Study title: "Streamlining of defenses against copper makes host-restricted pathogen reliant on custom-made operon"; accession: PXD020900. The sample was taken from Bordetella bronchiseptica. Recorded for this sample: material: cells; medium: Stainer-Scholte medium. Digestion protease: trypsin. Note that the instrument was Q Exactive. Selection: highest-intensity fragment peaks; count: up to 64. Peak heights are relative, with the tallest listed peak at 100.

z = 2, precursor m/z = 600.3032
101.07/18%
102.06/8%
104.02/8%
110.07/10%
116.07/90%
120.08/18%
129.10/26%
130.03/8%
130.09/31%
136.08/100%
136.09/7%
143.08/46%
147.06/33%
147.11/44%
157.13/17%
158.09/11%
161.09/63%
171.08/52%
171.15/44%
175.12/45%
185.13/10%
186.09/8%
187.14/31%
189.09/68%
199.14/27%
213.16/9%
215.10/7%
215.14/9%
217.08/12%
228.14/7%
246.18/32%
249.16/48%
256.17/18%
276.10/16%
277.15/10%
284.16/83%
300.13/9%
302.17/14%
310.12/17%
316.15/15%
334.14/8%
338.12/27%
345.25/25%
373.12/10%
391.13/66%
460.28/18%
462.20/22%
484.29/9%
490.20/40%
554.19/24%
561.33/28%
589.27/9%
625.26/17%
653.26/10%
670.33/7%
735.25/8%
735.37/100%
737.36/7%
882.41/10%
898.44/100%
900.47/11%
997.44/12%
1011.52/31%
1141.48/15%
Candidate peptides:
1) STLYC(+71.04)TDVVK, probability 90%
Modifications: propionamide on C5; Formula: C52H86N12O18S; Calculated mass: 1198.5904 Da; Mass error: +1.2 ppm; Bonds covered: 8 of 9; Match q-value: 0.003; From protein: oxoglutarate dehydrogenase (succinyl-transferring) (sucA, A0ABR4RIU2); Protein positions: 412-421; Taxon: Bordetella bronchiseptica; Observed mass: 1198.592 Da
Identified fragments: 129.10 y1-H2O; 130.09 y1-NH3; 136.08 immonium Y; 147.11 y1; 161.09 a2; 171.08 b2-H2O; 171.15 internal VV-CO; 187.14 internal TL-CO; 189.09 b2; 199.14 internal VV; 215.10 internal DV; 215.14 internal TL; 217.08 internal TD; 246.18 y2; 249.16 internal LY-CO; 276.10 internal C(+71.04)T; 277.15 internal LY; 284.16 b3-H2O; 302.17 b3; 310.12 internal YC(+71.04)-CO; 316.15 internal TDV; 338.12 internal YC(+71.04); 345.25 y3; 373.12 internal C(+71.04)TD-H2O; 391.13 internal C(+71.04)TD; 460.28 y4; 490.20 internal C(+71.04)TDV; 554.19 internal YC(+71.04)TD; 561.33 y5; 735.37 y6; 898.44 y7; 1011.52 y8